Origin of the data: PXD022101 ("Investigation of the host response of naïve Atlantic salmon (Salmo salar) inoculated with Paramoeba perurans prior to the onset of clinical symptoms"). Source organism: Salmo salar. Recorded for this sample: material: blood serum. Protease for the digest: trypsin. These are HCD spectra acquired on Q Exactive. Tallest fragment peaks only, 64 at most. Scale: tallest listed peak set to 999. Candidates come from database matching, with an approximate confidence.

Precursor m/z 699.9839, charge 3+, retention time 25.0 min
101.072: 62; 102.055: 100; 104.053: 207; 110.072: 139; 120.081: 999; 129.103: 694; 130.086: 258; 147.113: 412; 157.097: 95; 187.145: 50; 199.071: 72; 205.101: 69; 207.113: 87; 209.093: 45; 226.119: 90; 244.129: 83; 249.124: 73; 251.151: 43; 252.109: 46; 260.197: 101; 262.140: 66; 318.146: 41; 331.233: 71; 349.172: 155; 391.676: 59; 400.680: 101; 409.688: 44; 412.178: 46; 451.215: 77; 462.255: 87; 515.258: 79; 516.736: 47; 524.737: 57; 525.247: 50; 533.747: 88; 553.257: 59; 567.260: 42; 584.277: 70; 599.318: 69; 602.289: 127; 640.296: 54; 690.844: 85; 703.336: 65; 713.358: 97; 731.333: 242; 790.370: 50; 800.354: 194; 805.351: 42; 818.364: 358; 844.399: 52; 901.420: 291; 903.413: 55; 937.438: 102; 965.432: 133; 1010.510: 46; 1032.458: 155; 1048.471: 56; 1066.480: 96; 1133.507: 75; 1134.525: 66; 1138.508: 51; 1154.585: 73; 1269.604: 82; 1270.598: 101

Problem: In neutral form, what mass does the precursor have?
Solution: 2096.930 Da, calculated as (m/z − 1.00728) × 3.

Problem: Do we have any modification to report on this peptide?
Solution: No, nothing to report.

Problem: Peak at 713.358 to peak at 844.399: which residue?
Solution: The gap comes to 131.041. The residue that fits is methionine (M), residue mass 131.040.

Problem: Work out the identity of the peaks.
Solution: 147.113 = y1 +K; 262.140 = y2 +D; 349.172 = y3 +S; 462.255 = y4 +L; 599.318 = y5 +H; 713.358 = y6 +N; 844.399 = y7 +M; 901.420 = y8 +G; 451.215 = y8²⁺; 1032.458 = y9 +M; 516.736 = y9²⁺; 1133.507 = y10 +T; 567.260 = y10²⁺; 515.258 = b5; 602.289 = b6 +S; 731.333 = b7 +E; 818.364 = b8 +S; 409.688 = b8²⁺; 965.432 = b9 +F; 1066.480 = b10 +T; 533.747 = b10²⁺; 129.103 = y1-H2O; 130.086 = y1-NH3; 244.129 = y2-H2O; 249.124 = b5-H2O²⁺; 584.277 = b6-H2O; 800.354 = b8-H2O; 400.680 = b8-H2O²⁺; 1048.471 = b10-H2O; 524.737 = b10-H2O²⁺; 703.336 = a7; 790.370 = a8; 937.438 = a9; 251.151 = internal HL; 252.109 = internal NH; 102.055 = imm(E); 104.053 = imm(M); 110.072 = imm(H); 120.081 = imm(F)

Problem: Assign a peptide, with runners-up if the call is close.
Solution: RAETGSESFTMGMNHLSDK 0.99

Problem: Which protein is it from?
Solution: Cystein proteinase inhibitor protein salarin (salarin, Q70SU8), residues 234 to 252.

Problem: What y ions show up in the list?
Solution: y1, y2, y3, y4, y5, y6, y7, y8, y9 and y10.